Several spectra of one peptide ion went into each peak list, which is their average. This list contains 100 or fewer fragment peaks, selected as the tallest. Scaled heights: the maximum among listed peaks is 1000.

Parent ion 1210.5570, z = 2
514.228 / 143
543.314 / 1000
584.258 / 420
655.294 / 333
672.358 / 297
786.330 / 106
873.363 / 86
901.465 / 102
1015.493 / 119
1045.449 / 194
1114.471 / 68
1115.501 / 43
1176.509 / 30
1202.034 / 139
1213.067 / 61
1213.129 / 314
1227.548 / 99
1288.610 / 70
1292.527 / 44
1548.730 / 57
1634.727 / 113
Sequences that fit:
#1 [Acetyl]-AADAAAAAMSATSLC[Carbamidomethyl]DDLEPATVR | 90%
Mods: acetylation on the N-terminus and carbamidomethylation on C15; Intensity explained: 79%
Assignments:
543.314  y5
584.258  b7
655.294  b8
672.358  y6
1045.449  b12
1202.034  parent-NH3(2+)
1015.493  y9
1634.727  y15
786.330  b9
1227.548  b14-H2O
873.363  b10
1288.610  y11
1114.471  b13-H2O

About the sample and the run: Organism(s): Zea mays. Tandem mass spectra were obtained by CID.